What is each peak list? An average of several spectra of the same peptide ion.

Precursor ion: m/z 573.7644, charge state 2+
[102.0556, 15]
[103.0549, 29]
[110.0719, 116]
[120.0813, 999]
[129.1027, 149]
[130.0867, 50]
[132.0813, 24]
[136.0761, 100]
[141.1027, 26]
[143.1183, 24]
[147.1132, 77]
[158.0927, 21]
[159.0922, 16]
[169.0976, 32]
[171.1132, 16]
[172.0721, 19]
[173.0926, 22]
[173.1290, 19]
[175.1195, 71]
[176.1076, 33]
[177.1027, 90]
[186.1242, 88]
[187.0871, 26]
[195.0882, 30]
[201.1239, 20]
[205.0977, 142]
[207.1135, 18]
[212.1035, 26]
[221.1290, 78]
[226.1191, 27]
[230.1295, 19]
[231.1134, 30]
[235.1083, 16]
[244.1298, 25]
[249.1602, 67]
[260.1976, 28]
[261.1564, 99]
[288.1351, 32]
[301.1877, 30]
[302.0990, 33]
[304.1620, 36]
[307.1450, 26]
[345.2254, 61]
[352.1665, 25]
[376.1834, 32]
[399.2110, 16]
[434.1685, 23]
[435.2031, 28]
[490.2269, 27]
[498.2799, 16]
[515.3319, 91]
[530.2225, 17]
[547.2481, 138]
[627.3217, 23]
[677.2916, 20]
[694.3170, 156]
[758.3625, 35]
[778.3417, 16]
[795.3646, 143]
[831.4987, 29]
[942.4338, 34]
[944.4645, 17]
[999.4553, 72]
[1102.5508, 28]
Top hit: FGFTFGNDNK, 0.99
Modified residues: none | Formula: C53H71N13O16 | Matched intensity: 62% | Order not fixed by the main ion series: none
Labelled peaks:
ion	m/z
immonium F	120.0813
y6+	694.3170
y1-H2O+	129.1027
y7+	795.3646
b2+	205.0977
y5+	547.2481
y2+	261.1564
a2+	177.1027
y1+	147.1132
y9+	999.4553
y1-NH3+	130.0867
y8+	942.4338
y3+	376.1834
b4-H2O+	435.2031
y4+	490.2269
b2-H2O+	187.0871
y2-NH3+	244.1298
b3+	352.1665
FGND internal	434.1685
y6-NH3+	677.2916
GN internal	172.0721
y5-NH3+	530.2225
y7-NH3+	778.3417

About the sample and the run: The sample was sourced from Escherichia coli. Ions fragmented via HCD.